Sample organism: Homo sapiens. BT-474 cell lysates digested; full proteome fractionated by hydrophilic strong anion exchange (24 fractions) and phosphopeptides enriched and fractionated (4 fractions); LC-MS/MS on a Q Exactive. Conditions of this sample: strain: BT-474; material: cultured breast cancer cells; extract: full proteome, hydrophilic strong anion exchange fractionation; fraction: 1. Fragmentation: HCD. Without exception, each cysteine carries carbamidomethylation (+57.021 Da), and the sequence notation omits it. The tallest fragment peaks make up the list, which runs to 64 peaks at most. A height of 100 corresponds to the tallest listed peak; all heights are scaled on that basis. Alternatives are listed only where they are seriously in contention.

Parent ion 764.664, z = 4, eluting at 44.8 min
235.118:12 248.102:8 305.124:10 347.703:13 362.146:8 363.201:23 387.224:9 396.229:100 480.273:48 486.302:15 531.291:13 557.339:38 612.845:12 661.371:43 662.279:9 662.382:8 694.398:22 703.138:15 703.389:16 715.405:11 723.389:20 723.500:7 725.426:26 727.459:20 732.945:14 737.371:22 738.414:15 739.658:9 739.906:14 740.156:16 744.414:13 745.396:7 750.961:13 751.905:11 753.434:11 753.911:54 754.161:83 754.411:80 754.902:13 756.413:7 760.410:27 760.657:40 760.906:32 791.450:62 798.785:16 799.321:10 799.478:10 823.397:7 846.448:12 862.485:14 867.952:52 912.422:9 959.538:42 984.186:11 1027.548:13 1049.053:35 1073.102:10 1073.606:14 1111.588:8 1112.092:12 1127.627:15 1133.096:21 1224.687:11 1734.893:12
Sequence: (carb)-GFGGSNVHIILRPNTQPPPAPAPHATLPR
ID confidence: firm, 99%
Competing matches: none
Modifications: carbamylation on the N-terminus
Elemental formula: C137H215N43O37
Monoisotopic mass: 3054.6264 Da
Explained intensity: 59%
Bond coverage: 15 of 28
Protein match: Fatty acid synthase (FASN, P49327)
Position in protein: 394-422
Measured neutral mass: 3054.627 Da
Order taken from the database: S5-V7, H8-I9, I10-Q16, P19-A20, T26-R29
Fragment annotation: 235.12 -> internal PH | 248.10 -> b(2) | 305.12 -> b(3) | 347.70 -> y(6)^2 | 362.15 -> b(4) | 363.20 -> internal PPPA | 387.22 -> y(7)-18^2 | 396.23 -> y(7)^2 | 480.27 -> y(9)^2 | 486.30 -> y(4) | 531.29 -> internal PPPAPA | 557.34 -> y(5) | 612.85 -> y(12)^2 | 661.37 -> y(13)^2 | 694.40 -> y(6) | 715.41 -> y(20)^3 | 739.66 -> y(28)^4 | 739.91 -> y(28)^4 iso1 | 740.16 -> y(28)^4 iso2 | 760.41 -> parent-17^4 | 760.66 -> parent-17^4 iso1 | 760.91 -> parent-17^4 iso2 | 791.45 -> y(7) | 798.79 -> y(22)^3 | 862.49 -> y(8) | 867.95 -> b(16)^2 | 912.42 -> b(9) | 959.54 -> y(9) | 1049.05 -> b(20)^2 | 1127.63 -> y(11) | 1133.10 -> b(22)^2 | 1224.69 -> y(12) | 1734.89 -> b(16)